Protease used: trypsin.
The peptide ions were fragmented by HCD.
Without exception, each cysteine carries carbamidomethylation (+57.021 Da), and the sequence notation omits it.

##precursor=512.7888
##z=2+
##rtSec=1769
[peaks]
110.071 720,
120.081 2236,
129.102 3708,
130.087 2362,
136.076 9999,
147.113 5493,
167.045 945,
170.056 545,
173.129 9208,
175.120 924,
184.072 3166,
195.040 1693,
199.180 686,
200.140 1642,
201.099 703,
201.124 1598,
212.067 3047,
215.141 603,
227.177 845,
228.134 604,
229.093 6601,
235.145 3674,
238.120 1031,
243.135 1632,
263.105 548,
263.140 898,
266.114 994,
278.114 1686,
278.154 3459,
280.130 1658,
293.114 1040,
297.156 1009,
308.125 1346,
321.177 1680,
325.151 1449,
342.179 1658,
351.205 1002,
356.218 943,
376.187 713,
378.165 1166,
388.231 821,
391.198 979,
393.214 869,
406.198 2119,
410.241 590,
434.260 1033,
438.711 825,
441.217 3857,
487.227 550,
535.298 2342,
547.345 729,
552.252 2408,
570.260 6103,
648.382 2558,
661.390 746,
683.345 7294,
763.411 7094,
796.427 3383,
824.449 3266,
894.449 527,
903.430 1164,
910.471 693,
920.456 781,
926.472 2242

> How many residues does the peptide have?
Length: 9 residues.

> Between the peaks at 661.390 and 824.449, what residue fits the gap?
The peaks are 163.059 apart, matching tyrosine (Y) with residue mass 163.063.

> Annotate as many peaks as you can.
y1-H2O 129.102; y1-NH3 130.087; Imm-Y 136.076; y1 147.113; a2 173.129; b2 201.124; y3 321.177; internal IYN 391.198; y4 434.260; y5 547.345; y6 661.390; y7 824.449

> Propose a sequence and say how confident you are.
SIYNLISSK
Reliability: 99%
Likely also present: NNIIEYMK/2 at m/z 512.76, with b2 229.093; y2 278.154; b3 342.179; y3 441.217; y4 570.260; y5 683.345; y6 796.427; y7 910.471